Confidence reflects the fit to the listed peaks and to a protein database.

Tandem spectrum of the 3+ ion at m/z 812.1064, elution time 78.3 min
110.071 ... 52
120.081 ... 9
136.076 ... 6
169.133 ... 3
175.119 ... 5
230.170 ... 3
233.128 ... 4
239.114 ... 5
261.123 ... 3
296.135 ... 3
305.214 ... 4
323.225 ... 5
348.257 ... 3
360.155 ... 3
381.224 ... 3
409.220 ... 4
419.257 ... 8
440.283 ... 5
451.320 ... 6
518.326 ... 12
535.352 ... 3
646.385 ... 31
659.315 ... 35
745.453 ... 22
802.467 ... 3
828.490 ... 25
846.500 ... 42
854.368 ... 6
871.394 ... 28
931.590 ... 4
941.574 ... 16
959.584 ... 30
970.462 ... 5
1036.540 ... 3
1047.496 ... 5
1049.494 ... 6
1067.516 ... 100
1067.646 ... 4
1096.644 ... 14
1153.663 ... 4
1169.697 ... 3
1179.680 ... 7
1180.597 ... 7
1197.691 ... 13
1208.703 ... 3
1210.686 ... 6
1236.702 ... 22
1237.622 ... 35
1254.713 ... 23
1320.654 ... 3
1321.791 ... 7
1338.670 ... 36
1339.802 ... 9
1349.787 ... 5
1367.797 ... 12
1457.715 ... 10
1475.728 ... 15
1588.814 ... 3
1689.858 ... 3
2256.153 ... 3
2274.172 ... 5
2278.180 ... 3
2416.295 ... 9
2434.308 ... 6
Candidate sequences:
* (+304.21)-NVQVTLHTGLPVPDFYSSR [0.99]
PTMs: a TMTpro tag on the N-terminus
Molecular formula: C104[13C]7H173N27[15N]2O32
Error: -0.1 ppm
Matched intensity: 88%
Cleavages seen: 14 of 18
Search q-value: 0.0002
Source protein: E3 ubiquitin-protein ligase TRIM9 (Trim9, Q91ZY8)
Residues: 688-706
Organism: Rattus norvegicus
Neutral mass: 2433.297 Da
Order taken from the database: P13-D14, F15-S18
Peaks accounted for:
110.071 ... 52 [Imm-H]
120.081 ... 9 [Imm-F]
136.076 ... 6 [Imm-Y]
169.133 ... 3 [?]
175.119 ... 5 [y1]
230.170 ... 3 [?]
233.128 ... 4 [?]
239.114 ... 5 [HT internal]
261.123 ... 3 [?]
296.135 ... 3 [HTG internal]
305.214 ... 4 [cleaved tag]
323.225 ... 5 [?]
348.257 ... 3 [?]
360.155 ... 3 [PDF internal]
381.224 ... 3 [?]
409.220 ... 4 [LHTG internal]
419.257 ... 8 [b1]
440.283 ... 5 [?]
451.320 ... 6 [?]
518.326 ... 12 [b2]
535.352 ... 3 [?]
646.385 ... 31 [b3]
659.315 ... 35 [y5]
745.453 ... 22 [b4]
802.467 ... 3 [?]
828.490 ... 25 [b5-H2O]
846.500 ... 42 [b5]
854.368 ... 6 [y7-NH3]
871.394 ... 28 [y7]
931.590 ... 4 [a6]
941.574 ... 16 [b6-H2O]
959.584 ... 30 [b6]
970.462 ... 5 [y8]
1036.540 ... 3 [?]
1047.496 ... 5 [?]
1049.494 ... 6 [?]
1067.516 ... 100 [y9]
1067.646 ... 4 [?]
1096.644 ... 14 [b7]
1153.663 ... 4 [?]
1169.697 ... 3 [a8]
1179.680 ... 7 [b8-H2O]
1180.597 ... 7 [y10]
1197.691 ... 13 [b8]
1208.703 ... 3 [?]
1210.686 ... 6 [?]
1236.702 ... 22 [b9-H2O]
1237.622 ... 35 [y11]
1254.713 ... 23 [b9]
1320.654 ... 3 [y12-H2O]
1321.791 ... 7 [?]
1338.670 ... 36 [y12]
1339.802 ... 9 [a10]
1349.787 ... 5 [b10-H2O]
1367.797 ... 12 [b10]
1457.715 ... 10 [y13-H2O]
1475.728 ... 15 [y13]
1588.814 ... 3 [y14]
1689.858 ... 3 [y15]
2256.153 ... 3 [?]
2274.172 ... 5 [?]
2278.180 ... 3 [?]
2416.295 ... 9 [?]
2434.308 ... 6 [p]

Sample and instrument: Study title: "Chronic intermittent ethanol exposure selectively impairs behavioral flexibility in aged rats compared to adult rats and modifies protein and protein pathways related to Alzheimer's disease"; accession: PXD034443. Biological source: Rattus norvegicus. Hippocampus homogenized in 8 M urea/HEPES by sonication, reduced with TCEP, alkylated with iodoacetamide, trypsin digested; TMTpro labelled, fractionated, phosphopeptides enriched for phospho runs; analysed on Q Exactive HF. Conditions of this sample: material: hippocampus; time: aged (70 weeks old at start); tmt mix: ethanol gavage and water gavage rats; fraction: 11. The peptides come from proteins digested with trypsin. Data were collected on Q Exactive HF.